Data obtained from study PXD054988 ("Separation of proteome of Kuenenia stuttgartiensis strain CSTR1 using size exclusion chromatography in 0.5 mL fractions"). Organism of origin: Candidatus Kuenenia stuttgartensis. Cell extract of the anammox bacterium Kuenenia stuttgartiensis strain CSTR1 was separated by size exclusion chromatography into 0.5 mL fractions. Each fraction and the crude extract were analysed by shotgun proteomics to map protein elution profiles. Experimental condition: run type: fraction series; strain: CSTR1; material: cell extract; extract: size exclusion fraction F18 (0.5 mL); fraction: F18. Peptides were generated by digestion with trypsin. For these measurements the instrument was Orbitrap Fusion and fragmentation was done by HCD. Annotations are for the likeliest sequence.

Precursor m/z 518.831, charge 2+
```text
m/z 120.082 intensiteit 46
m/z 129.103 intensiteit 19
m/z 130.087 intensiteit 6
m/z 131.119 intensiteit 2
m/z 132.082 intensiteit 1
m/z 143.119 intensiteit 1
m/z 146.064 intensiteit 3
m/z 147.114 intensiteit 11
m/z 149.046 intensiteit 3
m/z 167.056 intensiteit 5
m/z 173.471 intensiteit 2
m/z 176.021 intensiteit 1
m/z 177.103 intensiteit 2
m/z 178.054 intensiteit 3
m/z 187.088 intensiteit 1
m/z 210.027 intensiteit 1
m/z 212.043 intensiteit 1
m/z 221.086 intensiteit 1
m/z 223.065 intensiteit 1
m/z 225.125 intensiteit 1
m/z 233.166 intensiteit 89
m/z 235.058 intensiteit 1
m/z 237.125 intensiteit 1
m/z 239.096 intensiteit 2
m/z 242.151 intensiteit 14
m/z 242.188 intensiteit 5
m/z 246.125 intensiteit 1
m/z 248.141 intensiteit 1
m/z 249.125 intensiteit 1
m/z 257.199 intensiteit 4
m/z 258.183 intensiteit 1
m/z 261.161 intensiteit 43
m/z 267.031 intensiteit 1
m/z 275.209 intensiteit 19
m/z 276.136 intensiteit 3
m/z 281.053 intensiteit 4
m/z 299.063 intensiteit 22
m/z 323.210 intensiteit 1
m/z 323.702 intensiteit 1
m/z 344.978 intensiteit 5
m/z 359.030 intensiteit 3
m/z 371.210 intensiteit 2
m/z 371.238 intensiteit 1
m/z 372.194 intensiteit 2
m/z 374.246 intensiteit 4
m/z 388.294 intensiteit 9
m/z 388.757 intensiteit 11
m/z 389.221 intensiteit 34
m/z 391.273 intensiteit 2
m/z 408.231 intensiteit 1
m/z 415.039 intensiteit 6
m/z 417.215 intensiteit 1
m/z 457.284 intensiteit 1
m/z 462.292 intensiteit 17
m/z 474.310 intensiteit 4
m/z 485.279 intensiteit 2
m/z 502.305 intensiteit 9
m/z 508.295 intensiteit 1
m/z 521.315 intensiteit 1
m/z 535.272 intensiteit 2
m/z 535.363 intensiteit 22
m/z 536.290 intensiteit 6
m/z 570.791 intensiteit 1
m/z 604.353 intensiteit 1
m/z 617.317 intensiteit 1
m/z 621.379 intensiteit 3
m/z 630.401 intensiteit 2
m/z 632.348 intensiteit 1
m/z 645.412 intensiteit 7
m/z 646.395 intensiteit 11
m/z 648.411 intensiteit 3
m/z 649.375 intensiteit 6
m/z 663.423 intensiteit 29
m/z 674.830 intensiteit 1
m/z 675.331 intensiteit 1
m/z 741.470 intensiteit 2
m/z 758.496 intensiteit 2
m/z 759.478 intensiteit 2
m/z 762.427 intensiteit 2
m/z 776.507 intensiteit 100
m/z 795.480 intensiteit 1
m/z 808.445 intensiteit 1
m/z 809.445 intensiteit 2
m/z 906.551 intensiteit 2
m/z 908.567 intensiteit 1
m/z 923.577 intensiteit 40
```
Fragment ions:
  147.11 y1 +K
  275.21 y2 +K
  388.29 y3 +I
  535.36 y4 +F
  663.42 y5 +Q
  776.51 y6 +L
  388.76 y6 2+
  923.58 y7 +F
  462.29 y7 2+
  261.16 b2 +LF
  374.25 b3 +L
  502.31 b4 +Q
  649.38 b5 +F
  129.10 y1-H2O
  130.09 y1-NH3
  257.20 y2-H2O
  258.18 y2-NH3
  646.40 y5-NH3
  323.70 y5-NH3 2+
  759.48 y6-NH3
  906.55 y7-NH3
  485.28 b4-NH3
  632.35 b5-NH3
  233.17 a2
  474.31 a4
  621.38 a5
  242.15 int. LQ
  242.19 int. IK
  248.14 int. QF-CO
  276.14 int. QF
  389.22 int. FLQ
  536.29 int. FLQF
  120.08 imm. F
Top hit: LFLQFIKK (prob. 0.99)
PTMs: none; Molecular formula: C53H85N11O10; Theoretical neutral mass: 1035.6481 Da; Intensity explained: 82%; Bonds covered: 7 of 7; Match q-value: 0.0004; From protein: peptidylprolyl isomerase (surA, Q1PW67); Protein positions: 100-107; Protein's organism: Kuenenia stuttgartiensis; Observed mass: 1035.647 Da; Stretches of unproven order: none